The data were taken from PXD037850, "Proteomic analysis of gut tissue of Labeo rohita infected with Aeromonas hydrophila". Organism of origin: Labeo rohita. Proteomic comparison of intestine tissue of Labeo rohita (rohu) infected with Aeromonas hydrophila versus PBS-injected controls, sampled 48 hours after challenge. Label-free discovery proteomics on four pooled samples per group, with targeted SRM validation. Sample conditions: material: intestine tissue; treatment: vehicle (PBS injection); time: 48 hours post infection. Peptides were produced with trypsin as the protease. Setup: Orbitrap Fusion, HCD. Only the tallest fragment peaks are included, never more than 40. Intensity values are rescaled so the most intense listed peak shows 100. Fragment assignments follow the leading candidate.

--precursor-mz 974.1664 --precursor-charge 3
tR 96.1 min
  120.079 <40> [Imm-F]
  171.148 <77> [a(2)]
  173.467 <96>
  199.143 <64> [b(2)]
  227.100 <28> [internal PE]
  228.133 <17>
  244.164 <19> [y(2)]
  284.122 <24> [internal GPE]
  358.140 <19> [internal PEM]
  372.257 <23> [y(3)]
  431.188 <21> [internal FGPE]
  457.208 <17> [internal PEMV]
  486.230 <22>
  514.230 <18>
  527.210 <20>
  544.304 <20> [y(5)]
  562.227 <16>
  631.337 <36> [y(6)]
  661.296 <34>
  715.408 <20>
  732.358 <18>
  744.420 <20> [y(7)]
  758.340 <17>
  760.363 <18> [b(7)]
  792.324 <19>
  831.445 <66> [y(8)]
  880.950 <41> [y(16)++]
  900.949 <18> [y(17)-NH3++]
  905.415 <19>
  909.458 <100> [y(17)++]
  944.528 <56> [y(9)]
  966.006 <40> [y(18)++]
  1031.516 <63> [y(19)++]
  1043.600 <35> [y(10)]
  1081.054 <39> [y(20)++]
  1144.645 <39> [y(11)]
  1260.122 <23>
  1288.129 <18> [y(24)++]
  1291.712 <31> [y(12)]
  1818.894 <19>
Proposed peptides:
1) VVFGPEMVMLGPDEQFTVLSLSGDKPK (0.99)
Molecular formula: C132H210N30O40S2; Error: +0.4 ppm; Share of listed intensity explained: 73%; Bonds covered: 17 of 26; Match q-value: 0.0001; Precursor neutral mass: 2919.477 Da; Order taken from the database: G4-M7, P12-Q15, G23-D24, P26-K27